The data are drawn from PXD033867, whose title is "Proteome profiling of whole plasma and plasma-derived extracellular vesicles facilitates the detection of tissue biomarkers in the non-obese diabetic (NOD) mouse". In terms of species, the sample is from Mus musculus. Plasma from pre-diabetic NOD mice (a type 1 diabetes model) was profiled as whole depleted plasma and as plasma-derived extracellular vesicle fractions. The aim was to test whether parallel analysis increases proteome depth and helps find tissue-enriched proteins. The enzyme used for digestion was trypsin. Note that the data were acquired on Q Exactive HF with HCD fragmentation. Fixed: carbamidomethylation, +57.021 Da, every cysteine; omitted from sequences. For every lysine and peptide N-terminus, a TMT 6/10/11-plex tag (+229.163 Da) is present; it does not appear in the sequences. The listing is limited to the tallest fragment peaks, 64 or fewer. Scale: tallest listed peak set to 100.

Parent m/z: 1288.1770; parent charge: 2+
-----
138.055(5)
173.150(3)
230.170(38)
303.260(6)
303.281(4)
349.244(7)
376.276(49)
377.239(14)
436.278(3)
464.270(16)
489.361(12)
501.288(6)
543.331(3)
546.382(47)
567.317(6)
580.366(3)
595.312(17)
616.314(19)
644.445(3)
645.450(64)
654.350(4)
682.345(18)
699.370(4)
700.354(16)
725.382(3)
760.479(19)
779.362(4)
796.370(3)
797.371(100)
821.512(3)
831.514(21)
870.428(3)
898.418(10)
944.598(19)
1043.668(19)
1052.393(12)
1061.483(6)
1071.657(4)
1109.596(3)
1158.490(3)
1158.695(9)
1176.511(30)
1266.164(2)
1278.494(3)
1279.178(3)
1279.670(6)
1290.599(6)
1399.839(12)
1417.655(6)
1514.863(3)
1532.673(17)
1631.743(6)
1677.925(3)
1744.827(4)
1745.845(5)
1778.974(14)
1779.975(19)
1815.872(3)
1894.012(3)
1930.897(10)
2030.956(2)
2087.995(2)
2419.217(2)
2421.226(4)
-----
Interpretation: FSMSDTYDLQDVLADVGIK 99%
Calculated monoisotopic mass: 2574.3293 Da | Mass error: +3.9 ppm | Share of listed intensity explained: 84% | Bonds covered: 17 of 18 | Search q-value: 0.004 | Observed mass: 2574.339 Da | Order not shown by the fragments: L9-Q10
What each peak is: cleaved tag at 230.170; a1 at 349.244; y1 at 376.276; b1 at 377.239; a2 at 436.278; b2 at 464.270; y2 at 489.361; y3 at 546.382; a3 at 567.317; b3 at 595.312; y4 at 645.450; a4 at 654.350; b4 at 682.345; y5 at 760.479; b5-H2O at 779.362; b5 at 797.371; y6 at 831.514; a6 at 870.428; b6 at 898.418; y7 at 944.598; y8 at 1043.668; b7 at 1061.483; b8-H2O at 1158.490; y9 at 1158.695; b8 at 1176.511; p-H2O++ at 1279.178; p-NH3++ at 1279.670; y11 at 1399.839; b10 at 1417.655; y12 at 1514.863; b11 at 1532.673; b12 at 1631.743; y13 at 1677.925; b13 at 1744.827; y14 at 1778.974; y14 isotope at 1779.975; b14 at 1815.872; y15 at 1894.012; b15 at 1930.897